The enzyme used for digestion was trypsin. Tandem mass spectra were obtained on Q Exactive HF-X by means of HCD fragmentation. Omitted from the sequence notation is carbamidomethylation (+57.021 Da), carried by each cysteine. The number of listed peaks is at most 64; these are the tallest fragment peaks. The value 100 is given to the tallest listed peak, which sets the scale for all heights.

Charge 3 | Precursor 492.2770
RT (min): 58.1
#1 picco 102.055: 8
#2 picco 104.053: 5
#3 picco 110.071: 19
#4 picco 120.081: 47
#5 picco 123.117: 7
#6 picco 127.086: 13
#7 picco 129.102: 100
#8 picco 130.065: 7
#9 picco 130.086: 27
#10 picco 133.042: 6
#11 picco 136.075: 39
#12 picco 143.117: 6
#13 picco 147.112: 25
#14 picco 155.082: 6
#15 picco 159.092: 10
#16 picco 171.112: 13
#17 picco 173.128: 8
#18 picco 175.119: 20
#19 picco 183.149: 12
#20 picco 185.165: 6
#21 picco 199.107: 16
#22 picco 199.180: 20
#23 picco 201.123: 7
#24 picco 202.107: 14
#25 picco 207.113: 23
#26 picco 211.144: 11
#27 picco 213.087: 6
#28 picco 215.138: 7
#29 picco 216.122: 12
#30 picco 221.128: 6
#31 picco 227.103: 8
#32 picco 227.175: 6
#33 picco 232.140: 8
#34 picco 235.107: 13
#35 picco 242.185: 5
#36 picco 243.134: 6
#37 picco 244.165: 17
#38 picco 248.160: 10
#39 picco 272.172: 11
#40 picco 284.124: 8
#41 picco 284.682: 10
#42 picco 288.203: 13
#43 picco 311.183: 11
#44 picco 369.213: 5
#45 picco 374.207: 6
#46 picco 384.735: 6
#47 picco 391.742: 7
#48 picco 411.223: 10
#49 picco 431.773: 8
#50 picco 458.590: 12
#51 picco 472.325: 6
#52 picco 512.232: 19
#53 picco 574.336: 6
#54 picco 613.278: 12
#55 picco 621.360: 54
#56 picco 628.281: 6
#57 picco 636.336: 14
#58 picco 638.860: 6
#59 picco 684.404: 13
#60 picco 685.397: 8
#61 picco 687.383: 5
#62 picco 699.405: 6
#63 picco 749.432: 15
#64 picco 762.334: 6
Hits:
#1 TPEGIDIKPLYTK 0.99
Mods: none
Chemical formula: C68H111N15O21
Precursor error: +0.9 ppm
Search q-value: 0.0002
Peak labels:
#1 picco 102.055: 8 "imm. E"
#2 picco 104.053: 5 "unknown"
#3 picco 110.071: 19 "unknown"
#4 picco 120.081: 47 "unknown"
#5 picco 123.117: 7 "unknown"
#6 picco 127.086: 13 "unknown"
#7 picco 129.102: 100 "y1-H2O"
#8 picco 130.065: 7 "unknown"
#9 picco 130.086: 27 "y1-NH3"
#10 picco 133.042: 6 "unknown"
#11 picco 136.075: 39 "imm. Y"
#12 picco 143.117: 6 "unknown"
#13 picco 147.112: 25 "y1"
#14 picco 155.082: 6 "unknown"
#15 picco 159.092: 10 "unknown"
#16 picco 171.112: 13 "a2"
#17 picco 173.128: 8 "unknown"
#18 picco 175.119: 20 "unknown"
#19 picco 183.149: 12 "unknown"
#20 picco 185.165: 6 "unknown"
#21 picco 199.107: 16 "b2"
#22 picco 199.180: 20 "unknown"
#23 picco 201.123: 7 "unknown"
#24 picco 202.107: 14 "unknown"
#25 picco 207.113: 23 "unknown"
#26 picco 211.144: 11 "unknown"
#27 picco 213.087: 6 "unknown"
#28 picco 215.138: 7 "unknown"
#29 picco 216.122: 12 "unknown"
#30 picco 221.128: 6 "unknown"
#31 picco 227.103: 8 "unknown"
#32 picco 227.175: 6 "unknown"
#33 picco 232.140: 8 "unknown"
#34 picco 235.107: 13 "unknown"
#35 picco 242.185: 5 "unknown"
#36 picco 243.134: 6 "unknown"
#37 picco 244.165: 17 "unknown"
#38 picco 248.160: 10 "y2"
#39 picco 272.172: 11 "unknown"
#40 picco 284.124: 8 "int(PEG)"
#41 picco 284.682: 10 "unknown"
#42 picco 288.203: 13 "unknown"
#43 picco 311.183: 11 "y5++"
#44 picco 369.213: 5 "unknown"
#45 picco 374.207: 6 "int(PLY)"
#46 picco 384.735: 6 "unknown"
#47 picco 391.742: 7 "unknown"
#48 picco 411.223: 10 "y3"
#49 picco 431.773: 8 "y7++"
#50 picco 458.590: 12 "y12+++"
#51 picco 472.325: 6 "unknown"
#52 picco 512.232: 19 "int(PEGID)"
#53 picco 574.336: 6 "y10++"
#54 picco 613.278: 12 "b6"
#55 picco 621.360: 54 "y5"
#56 picco 628.281: 6 "unknown"
#57 picco 636.336: 14 "unknown"
#58 picco 638.860: 6 "y11++"
#59 picco 684.404: 13 "unknown"
#60 picco 685.397: 8 "unknown"
#61 picco 687.383: 5 "y12++"
#62 picco 699.405: 6 "unknown"
#63 picco 749.432: 15 "unknown"
#64 picco 762.334: 6 "unknown"